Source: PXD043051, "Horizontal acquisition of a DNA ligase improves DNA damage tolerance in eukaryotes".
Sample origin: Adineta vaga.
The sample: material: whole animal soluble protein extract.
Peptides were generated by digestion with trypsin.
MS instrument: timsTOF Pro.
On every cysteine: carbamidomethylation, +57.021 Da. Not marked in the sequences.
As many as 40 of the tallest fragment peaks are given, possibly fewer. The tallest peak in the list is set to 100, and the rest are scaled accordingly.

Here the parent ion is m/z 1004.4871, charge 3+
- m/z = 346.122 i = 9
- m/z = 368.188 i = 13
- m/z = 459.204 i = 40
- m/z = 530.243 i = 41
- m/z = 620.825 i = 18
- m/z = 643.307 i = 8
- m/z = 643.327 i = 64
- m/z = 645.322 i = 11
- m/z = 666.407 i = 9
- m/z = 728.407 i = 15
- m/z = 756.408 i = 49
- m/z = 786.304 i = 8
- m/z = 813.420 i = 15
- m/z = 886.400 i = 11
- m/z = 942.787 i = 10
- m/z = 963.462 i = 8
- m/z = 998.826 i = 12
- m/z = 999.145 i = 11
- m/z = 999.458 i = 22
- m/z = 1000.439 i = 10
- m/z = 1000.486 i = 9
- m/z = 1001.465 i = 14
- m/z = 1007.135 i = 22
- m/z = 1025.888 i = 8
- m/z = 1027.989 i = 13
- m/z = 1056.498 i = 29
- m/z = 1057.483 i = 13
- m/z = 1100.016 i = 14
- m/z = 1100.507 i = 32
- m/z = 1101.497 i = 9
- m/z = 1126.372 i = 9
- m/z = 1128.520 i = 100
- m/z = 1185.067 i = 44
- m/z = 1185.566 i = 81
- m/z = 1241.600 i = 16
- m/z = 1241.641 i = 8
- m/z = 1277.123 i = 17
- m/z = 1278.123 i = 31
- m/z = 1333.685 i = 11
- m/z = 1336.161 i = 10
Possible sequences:
  NACLAIIGSGEEGNRNDPEPMSATLAAPR, probability 90%
Chemical formula: C123H203N39O45S2
Monoisotopic mass: 3010.4237 Da
Explained intensity: 71%
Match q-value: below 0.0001
Peak annotations: 346.122 (b3), 459.204 (b4), 530.243 (b5), 620.825 (y12^2+), 643.327 (b6), 756.408 (b7), 813.420 (b8), 886.400 (b17^2+), 942.787 (y27^3+), 963.462 (y18^2+), 998.826 (p-NH3^3+), 999.458 (b19^2+), 1027.989 (y19^2+), 1056.498 (y20^2+), 1100.016 (y21^2+), 1128.520 (y22^2+), 1185.067 (y23^2+), 1185.566 (y23^2+ isotope), 1241.600 (y24^2+), 1277.123 (y25^2+), 1333.685 (y26^2+)